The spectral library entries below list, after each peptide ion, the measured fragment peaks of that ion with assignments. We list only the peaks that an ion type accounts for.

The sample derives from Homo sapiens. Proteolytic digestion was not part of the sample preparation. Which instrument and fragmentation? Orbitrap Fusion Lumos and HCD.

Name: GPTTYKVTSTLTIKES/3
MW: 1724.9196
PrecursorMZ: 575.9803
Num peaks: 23
127.086 749 a2
136.076 660 Imm-Y
155.081 511 b2
173.091 206 y3-H2O^2
217.081 338 y2-H2O
256.128 278 b3
363.187 999 y3
472.275 328 internal-TIKE
476.271 568 y4
509.762 176 b10-H2O^2
685.384 311 y12^2
690.403 456 y6
735.903 233 y13^2
736.409 262 y13^2 13C
747.409 338 b7
786.425 278 y14^2
786.932 374 y14^2 13C
791.450 220 y7
878.480 281 y8
979.525 280 y9
1018.522 277 b10-H2O
1036.530 425 b10
1078.592 181 y10
Estimated confidence: 99%

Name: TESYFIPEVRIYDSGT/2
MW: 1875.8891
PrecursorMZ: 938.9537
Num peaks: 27
120.080 72 Imm-F
136.076 57 Imm-Y
203.103 66 a2
223.107 32 internal-SY-CO
231.097 117 b2
251.102 47 internal-SY
300.119 90 b3-H2O
318.129 83 b3
398.169 66 internal-SYF
453.198 27 a4
463.181 76 b4-H2O
481.198 27 b4
600.267 46 a5
610.250 79 b5-H2O
628.261 50 b5
723.334 29 b6-H2O
811.395 42 y7
910.460 101 y8
1039.502 24 y9
1118.541 34 y10-H2O
1136.557 999 y10
1249.643 150 y11
1396.712 115 y12
1498.770 10 b12
1559.771 23 y13
1646.804 37 y14
1647.806 58 y14 13C
Estimated confidence: 99%